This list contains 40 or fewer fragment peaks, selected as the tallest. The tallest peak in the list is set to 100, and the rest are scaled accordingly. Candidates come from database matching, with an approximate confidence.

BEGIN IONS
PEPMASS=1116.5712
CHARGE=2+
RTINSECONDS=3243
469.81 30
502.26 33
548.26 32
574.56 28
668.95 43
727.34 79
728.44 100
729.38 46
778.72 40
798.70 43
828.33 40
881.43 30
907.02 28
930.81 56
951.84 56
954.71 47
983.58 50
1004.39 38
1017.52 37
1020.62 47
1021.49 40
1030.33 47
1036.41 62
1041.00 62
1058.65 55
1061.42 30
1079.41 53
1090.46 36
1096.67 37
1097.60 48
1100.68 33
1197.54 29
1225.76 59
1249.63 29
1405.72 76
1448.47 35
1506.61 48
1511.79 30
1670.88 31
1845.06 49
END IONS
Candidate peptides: {"VQVREDTPGNEGATGWFLQK": 0.90}
Mods: none
Formula: C98H150N28O32
Precursor error: +13.8 ppm
Matched intensity: 20%
Bond coverage: 7 of 19
Residues the ladder does not order: V1-D6, P8-N10, G12-T14, W16-F17, L18-K20
Ions assigned: 727.34 b_6; 778.72 y_6; 828.33 b_7; 1096.67 b_10; 1197.54 a_11; 1225.76 b_11; 1511.79 b_15; 1845.06 b_17

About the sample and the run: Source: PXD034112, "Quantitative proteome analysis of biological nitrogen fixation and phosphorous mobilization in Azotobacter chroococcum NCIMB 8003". Experimental condition: organism: Azotobacter chroococcum; strain: NCIMB 8003; material: cells. Cleavage enzyme: trypsin. Precursors were fragmented using CID; instrument: Orbitrap Fusion. Fragments were measured at unit resolution, so match them within 0.5 m/z.